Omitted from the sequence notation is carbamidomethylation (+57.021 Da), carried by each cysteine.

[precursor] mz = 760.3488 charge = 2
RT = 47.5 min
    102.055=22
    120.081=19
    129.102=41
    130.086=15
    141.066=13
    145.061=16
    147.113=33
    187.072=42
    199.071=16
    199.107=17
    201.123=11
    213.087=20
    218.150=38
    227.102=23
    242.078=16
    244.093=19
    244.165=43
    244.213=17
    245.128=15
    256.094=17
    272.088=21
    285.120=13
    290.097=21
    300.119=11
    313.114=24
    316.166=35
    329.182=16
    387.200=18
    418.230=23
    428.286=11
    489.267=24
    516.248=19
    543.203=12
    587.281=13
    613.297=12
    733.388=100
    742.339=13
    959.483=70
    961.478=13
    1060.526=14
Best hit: ADGSETPEPFAAEAK (confidence 99%)
PTMs: none
Chemical formula: C65H98N16O26
Calculated mass: 1518.6838 Da
Precursor error: -0.5 ppm
Matched intensity: 74%
Bonds covered: 9 of 14
Source protein: Staphylococcal nuclease domain-containing protein 1 (SND1, Q7KZF4)
Location: 235-249
Species: Homo sapiens
Order taken from the database: A1-D2, S4-E5, P7-E8, P9-F10, A12-E13
Peak labels: 733.388 y(7), 959.483 y(9), 187.072 b(2), 129.102 y(1)-18, 218.150 y(2), 316.166 int PFA, 147.113 y(1), 489.267 y(5), 313.114 b(4)-18, 418.230 y(4), 227.102 int PE, 102.055 imm. E, 516.248 int PFAAE, 120.081 imm. F, 244.093 b(3), 387.200 int PFAA, 199.107 int TP, 145.061 int GS, 329.182 y(3)-18, 130.086 y(1)-17, 245.128 int PF, 1060.526 y(10), 587.281 int PFAAEA, 543.203 b(6)-18, 613.297 int PEPFAA, 201.123 y(2)-17

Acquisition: The sample analysed here came from Homo sapiens. HEPES/NP-40 lysis, reduction, alkylation, in-solution trypsin digestion, C18 desalting, SCX fractionation, Fe-IMAC phosphopeptide enrichment; EASY-nLC C18 nano-LC on a Q Exactive, positive-mode DDA top-10 HCD, 110 min gradient. Conditions of this sample: material: primary macrophages; treatment: uninfected; time: 6 h; extract: phosphopeptide enrichment (iron affinity); method: Q Exactive positive DDA top10 HCD, 110 min gradient. Precursor fragmentation: HCD.